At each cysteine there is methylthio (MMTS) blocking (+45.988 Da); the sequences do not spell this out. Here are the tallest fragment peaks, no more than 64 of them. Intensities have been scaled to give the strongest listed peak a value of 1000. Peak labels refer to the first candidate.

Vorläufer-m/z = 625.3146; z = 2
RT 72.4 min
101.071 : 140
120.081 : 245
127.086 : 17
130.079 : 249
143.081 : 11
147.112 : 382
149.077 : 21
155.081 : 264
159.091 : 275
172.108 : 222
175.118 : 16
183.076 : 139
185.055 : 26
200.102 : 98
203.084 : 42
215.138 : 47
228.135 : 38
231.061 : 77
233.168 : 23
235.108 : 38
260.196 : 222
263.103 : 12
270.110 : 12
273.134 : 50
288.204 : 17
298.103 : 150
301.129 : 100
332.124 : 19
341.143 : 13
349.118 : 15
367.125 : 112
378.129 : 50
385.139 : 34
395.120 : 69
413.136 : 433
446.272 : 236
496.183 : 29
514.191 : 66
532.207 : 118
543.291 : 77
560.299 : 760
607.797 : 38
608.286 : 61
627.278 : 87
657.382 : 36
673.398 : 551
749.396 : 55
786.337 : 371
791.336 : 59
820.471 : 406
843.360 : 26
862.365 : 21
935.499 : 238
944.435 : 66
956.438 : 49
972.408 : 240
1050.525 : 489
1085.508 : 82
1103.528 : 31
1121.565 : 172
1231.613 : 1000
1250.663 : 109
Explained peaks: y1 147.112, y2 260.196, y3 446.272, y5 673.398, y6 820.471, y7 935.499, y8 1050.525, y9 1121.565, b2 200.102, b9 1103.528, y4-17 543.291, b2-17 183.076, b3-17 298.103, b4-17 413.136, b7-18 786.337, b8-18 972.408, b9-18 1085.508, a1 101.071, a2 172.108, internal-IN 228.135, internal-DD 231.061, internal-DF-28 235.108, internal-DF 263.103, internal-NW-28 273.134, internal-NW 301.129, internal-DDF 378.129, immonium F 120.081, immonium W 159.091
ID: QADDFINWLK (prob. 0.99)
Calculated monoisotopic mass: 1248.6139 Da; Precursor error: +0.6 ppm; Explained intensity: 61%; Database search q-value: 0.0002; Observed mass: 1248.615 Da; Order taken from the database: I6-N7

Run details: Organism: Acipenser baerii. Comparative proteomic study of eggs and ovarian fluid collected from the same five hormonally stimulated Siberian sturgeon females in the spawning season. The aim was to characterise the protein composition of both materials and identify differentially abundant proteins and their functions. The protease here was trypsin. Instrument: Orbitrap Exploris 480.